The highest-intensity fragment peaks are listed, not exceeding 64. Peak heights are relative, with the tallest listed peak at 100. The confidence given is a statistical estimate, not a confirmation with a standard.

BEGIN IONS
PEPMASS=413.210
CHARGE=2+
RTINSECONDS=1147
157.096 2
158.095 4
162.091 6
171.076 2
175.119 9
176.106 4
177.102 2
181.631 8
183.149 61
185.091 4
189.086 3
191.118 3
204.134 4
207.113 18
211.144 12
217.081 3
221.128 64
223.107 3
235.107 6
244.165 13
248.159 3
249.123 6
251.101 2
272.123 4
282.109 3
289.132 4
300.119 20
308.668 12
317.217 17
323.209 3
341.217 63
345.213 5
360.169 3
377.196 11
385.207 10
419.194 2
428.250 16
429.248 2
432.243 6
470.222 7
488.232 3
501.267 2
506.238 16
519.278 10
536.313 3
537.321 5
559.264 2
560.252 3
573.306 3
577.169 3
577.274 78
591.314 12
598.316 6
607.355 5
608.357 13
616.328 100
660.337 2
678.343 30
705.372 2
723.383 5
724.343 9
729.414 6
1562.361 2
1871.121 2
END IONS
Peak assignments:
244.17,y2
341.22,y3
428.25,y4
591.31,y5
678.34,y6
235.11,b2
323.21,y3-H2O
573.31,y5-H2O
660.34,y6-H2O
207.11,a2
Putative peptide: FSYSPPK
Probability correct: 0.99
Modifications: none; Source protein: Nucleoporin POM152 (POM152, P39685); Position in protein: 677-683; Organism: Saccharomyces cerevisiae; Order taken from the database: P6-K7

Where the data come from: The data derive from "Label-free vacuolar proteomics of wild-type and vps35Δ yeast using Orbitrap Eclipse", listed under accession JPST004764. The material is from Saccharomyces cerevisiae. Recorded for this sample: strain: BY4741; material: isolated vacuoles; genotype: vps35 deletion; time: stationary phase. Proteins were cut into peptides with trypsin. Recorded with HCD fragmentation (instrument: Orbitrap Eclipse).